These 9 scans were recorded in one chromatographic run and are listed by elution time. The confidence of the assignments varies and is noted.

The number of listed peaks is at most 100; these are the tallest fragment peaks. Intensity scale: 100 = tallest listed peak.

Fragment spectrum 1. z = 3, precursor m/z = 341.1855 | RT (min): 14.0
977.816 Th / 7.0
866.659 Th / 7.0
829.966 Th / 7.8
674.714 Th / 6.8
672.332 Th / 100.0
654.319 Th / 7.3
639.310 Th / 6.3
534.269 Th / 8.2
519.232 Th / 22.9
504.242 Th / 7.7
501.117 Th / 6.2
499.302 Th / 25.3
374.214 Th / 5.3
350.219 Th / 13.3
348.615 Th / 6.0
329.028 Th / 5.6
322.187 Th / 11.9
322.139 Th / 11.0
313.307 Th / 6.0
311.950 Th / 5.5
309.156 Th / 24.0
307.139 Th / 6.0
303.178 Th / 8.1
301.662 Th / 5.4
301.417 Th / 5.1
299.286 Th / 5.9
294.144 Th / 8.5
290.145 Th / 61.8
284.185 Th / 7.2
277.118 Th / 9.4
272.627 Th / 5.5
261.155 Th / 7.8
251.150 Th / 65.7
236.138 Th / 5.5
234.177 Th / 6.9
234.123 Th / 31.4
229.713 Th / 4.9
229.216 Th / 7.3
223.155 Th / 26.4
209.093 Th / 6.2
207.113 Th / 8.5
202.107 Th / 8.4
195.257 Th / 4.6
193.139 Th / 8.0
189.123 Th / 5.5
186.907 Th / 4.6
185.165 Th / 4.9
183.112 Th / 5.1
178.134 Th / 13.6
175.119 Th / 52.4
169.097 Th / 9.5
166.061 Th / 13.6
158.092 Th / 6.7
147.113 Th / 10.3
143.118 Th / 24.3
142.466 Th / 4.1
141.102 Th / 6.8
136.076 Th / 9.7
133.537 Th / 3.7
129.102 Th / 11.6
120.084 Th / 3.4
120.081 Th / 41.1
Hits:
1. VLHPAVDDR, medium
Marked peaks:
y(1)-NH3: 158.092
y(1): 175.119
a(2): 185.165
y(2): 290.145
b(3): 350.219
y(4): 504.242
y(6)-H2O: 654.319
y(6): 672.332

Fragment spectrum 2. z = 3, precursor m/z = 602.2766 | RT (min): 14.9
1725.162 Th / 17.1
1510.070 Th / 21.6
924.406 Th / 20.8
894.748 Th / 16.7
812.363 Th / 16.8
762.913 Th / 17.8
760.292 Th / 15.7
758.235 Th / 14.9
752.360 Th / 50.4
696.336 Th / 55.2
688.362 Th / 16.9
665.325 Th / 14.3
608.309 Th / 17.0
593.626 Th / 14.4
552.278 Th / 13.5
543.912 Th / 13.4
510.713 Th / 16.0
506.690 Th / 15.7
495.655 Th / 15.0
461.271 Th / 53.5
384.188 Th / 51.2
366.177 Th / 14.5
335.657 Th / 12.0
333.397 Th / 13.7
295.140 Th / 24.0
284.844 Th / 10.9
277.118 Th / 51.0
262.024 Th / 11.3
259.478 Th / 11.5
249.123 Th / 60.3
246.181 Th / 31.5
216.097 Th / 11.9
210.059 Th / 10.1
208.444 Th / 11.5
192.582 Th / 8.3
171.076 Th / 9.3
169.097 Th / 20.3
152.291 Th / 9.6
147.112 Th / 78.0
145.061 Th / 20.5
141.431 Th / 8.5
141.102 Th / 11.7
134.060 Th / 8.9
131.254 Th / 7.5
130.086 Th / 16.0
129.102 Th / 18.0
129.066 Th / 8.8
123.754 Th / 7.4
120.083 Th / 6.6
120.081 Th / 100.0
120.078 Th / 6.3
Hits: no confident match

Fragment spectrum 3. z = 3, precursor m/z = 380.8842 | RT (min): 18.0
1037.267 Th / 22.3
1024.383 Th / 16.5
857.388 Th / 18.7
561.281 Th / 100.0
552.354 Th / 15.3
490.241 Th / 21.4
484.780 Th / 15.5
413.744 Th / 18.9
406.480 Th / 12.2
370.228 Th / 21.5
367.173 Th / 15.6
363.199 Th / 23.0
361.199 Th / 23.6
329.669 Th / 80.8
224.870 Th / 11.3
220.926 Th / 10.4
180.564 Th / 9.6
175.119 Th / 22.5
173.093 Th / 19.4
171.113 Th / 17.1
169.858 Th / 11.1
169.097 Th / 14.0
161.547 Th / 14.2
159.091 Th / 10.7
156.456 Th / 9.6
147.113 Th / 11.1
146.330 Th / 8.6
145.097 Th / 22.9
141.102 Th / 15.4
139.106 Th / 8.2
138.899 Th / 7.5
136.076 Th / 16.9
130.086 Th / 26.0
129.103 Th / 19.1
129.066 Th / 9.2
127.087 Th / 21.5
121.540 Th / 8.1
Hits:
1. ATAASHASALLK, fairly high
Marked peaks:
y(1)-H2O: 129.103
y(1)-NH3: 130.086
a(2): 145.097
y(1): 147.113
b(2): 173.093
y(7)++: 370.228
y(8)++: 413.744
y(10)++: 484.780

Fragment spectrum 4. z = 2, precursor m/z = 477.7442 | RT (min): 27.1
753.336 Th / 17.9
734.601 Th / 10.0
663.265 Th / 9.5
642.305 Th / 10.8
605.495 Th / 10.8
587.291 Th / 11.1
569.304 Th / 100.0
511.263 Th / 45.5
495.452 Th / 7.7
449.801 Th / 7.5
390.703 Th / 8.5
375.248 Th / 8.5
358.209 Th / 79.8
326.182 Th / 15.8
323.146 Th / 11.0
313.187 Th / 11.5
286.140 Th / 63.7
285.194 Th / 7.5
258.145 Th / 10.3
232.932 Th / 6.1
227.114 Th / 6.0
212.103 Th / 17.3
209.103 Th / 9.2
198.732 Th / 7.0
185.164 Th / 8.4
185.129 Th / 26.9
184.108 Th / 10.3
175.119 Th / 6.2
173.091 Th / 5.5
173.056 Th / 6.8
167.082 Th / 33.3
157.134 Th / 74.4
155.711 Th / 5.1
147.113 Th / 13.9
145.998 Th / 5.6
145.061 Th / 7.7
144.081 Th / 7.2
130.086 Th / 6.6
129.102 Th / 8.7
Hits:
1. AIQMGGAHAV, medium
Marked peaks:
a(2): 157.134
b(2): 185.129
a(3): 285.194
b(3): 313.187
GGAH internal: 323.146
y(3): 326.182
y(6): 511.263
y(7): 642.305
y(8)-NH3: 753.336

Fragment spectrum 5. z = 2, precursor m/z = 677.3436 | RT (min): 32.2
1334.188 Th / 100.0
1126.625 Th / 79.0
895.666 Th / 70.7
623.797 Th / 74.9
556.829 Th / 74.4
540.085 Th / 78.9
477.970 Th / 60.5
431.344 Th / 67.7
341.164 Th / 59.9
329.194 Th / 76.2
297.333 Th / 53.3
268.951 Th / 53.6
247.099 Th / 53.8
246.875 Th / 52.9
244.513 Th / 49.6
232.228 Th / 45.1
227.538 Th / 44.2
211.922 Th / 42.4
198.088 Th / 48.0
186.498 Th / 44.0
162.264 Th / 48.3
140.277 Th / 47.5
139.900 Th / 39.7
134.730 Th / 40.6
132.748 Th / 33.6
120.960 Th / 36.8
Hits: none found

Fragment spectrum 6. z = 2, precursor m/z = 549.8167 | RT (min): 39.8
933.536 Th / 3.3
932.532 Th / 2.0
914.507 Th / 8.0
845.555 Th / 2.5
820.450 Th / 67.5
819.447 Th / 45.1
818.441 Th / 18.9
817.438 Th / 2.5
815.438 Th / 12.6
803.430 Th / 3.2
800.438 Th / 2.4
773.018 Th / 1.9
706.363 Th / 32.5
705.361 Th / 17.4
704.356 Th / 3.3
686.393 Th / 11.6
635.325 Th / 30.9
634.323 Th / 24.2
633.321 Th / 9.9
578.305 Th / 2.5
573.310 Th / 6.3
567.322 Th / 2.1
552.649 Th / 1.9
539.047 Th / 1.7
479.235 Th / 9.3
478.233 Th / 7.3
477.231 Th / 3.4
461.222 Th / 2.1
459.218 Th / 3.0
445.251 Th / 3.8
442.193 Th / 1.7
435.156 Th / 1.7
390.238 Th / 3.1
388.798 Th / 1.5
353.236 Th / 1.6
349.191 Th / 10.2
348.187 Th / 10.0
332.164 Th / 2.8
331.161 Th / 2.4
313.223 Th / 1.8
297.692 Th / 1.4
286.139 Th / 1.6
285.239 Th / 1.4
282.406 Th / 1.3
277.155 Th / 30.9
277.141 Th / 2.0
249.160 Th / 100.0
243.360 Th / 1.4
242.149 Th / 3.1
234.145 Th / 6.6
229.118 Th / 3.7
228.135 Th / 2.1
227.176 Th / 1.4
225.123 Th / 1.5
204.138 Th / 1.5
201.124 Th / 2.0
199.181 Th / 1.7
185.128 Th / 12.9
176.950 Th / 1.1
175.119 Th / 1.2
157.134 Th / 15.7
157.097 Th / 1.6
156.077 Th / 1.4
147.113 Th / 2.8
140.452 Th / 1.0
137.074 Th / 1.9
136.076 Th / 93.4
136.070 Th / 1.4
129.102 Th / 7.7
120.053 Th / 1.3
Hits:
1. ALVELQQAAR, fairly high
Marked peaks:
a(2): 157.134
y(1): 175.119
b(2): 185.128
y(4): 445.251
y(5): 573.310
y(6): 686.393
y(7): 815.438
y(8): 914.507

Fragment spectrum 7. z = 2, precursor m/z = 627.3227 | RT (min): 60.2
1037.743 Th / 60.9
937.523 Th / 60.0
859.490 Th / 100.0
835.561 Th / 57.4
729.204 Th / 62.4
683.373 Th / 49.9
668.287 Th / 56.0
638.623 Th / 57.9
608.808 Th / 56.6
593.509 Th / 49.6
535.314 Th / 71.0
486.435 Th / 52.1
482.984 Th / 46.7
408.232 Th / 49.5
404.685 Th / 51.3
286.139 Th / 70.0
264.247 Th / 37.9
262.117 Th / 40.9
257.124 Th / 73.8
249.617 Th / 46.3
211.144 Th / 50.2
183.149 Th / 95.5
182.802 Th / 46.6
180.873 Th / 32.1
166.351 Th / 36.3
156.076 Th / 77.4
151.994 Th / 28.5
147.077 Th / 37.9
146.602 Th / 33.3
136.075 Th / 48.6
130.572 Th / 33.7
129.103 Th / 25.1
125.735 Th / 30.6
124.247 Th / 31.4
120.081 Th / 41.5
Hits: no reliable match

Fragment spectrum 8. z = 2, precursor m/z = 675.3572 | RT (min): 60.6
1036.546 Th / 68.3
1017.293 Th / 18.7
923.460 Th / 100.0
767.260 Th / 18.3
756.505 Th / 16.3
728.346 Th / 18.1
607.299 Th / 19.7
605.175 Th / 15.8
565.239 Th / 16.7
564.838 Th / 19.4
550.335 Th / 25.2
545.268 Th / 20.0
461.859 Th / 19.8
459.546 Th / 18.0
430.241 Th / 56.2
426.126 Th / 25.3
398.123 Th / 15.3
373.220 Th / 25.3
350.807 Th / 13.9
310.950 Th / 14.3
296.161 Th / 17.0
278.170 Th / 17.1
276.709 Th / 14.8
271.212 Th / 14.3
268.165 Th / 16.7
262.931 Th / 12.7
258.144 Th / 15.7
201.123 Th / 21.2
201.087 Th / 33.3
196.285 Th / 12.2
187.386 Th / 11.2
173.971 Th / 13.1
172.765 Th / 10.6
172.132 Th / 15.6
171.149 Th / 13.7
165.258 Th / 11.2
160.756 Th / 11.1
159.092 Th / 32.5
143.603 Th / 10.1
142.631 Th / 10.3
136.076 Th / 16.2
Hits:
1. EALINGSDLYVR, medium
Marked peaks:
Imm-Y: 136.076
b(2): 201.087
b(3)-H2O: 296.161
y(4): 550.335
y(8): 923.460
y(9): 1036.546

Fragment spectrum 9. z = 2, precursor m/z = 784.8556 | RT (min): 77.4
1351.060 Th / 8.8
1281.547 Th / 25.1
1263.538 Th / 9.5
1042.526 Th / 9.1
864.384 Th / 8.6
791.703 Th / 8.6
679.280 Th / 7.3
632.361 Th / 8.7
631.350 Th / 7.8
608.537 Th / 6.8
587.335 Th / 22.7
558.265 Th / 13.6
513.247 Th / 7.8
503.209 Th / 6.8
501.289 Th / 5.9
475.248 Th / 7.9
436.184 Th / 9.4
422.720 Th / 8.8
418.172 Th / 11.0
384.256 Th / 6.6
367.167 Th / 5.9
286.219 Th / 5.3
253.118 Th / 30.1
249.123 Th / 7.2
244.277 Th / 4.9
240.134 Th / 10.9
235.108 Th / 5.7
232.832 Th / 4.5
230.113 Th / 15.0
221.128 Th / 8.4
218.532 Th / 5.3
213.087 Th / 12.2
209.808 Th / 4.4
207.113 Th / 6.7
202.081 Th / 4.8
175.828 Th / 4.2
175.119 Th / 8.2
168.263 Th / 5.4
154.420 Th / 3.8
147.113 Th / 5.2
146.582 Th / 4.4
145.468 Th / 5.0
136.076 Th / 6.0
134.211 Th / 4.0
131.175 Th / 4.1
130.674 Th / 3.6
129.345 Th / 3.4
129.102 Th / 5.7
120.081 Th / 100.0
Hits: unknown

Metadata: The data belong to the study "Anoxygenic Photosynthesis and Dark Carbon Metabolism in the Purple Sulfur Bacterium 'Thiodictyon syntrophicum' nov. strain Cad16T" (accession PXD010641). In terms of species, the sample is from Candidatus Thiodictyon syntrophicum str. Cad16. Recorded for this sample: strain: Cad16T; genome: GCA_002813775.1; material: cells from in situ dialysis bag culture; medium: autotrophic Pfennig's medium II; setting: Lake Cadagno chemocline, in situ. The protease used was trypsin. Fragment spectra were generated by HCD and measured on Q Exactive.